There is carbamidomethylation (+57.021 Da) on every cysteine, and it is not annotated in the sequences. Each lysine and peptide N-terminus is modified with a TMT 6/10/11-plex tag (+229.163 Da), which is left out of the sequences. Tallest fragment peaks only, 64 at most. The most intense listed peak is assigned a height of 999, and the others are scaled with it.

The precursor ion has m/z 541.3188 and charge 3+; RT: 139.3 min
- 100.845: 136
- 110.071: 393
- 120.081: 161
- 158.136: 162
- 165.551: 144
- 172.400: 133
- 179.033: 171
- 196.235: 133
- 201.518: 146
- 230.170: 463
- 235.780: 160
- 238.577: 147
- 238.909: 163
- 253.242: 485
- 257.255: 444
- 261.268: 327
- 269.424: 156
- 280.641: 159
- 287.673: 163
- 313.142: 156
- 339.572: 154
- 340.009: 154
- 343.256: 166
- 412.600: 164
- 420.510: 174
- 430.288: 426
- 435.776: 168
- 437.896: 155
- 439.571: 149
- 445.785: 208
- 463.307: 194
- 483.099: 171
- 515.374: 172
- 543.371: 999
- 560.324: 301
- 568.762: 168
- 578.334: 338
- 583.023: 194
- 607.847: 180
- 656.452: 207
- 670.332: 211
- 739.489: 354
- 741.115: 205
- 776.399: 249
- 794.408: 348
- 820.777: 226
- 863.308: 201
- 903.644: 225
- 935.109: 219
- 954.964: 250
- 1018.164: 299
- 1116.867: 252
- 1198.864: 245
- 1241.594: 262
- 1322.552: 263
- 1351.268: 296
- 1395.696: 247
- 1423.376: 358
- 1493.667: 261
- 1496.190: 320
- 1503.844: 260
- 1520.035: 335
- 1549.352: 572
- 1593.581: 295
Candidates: {"LSILTADTDSK": "99%"}
Elemental formula: C65[13C]8H126N14[15N]2O24; Backbone bonds with an ion: 7 of 10; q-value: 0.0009; Species: Mytilus galloprovincialis; Observed mass: 1620.935 Da
Peak labels: tag ion (230.170); b1 (343.256); b2 (430.288); y2 (463.307); a3 (515.374); b3 (543.371); y3-H2O (560.324); y3 (578.334); b4 (656.452); b5-H2O (739.489); y5-H2O (776.399); y5 (794.408)

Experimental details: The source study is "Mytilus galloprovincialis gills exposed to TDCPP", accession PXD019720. Source organism: Mytilus galloprovincialis. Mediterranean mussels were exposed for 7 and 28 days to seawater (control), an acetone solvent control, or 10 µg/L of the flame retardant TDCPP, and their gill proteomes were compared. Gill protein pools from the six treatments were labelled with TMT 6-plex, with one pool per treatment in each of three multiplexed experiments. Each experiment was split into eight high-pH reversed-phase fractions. Conditions of this sample: run type: fraction series; material: gills; mixed conditions: control, solvent control (acetone) and TDCPP 10 µg/L at 7 and 28 days; extract: high pH reversed-phase peptide fraction; fraction: fraction 5. The proteins had been digested by trypsin. Instrument of acquisition: LTQ Orbitrap Elite.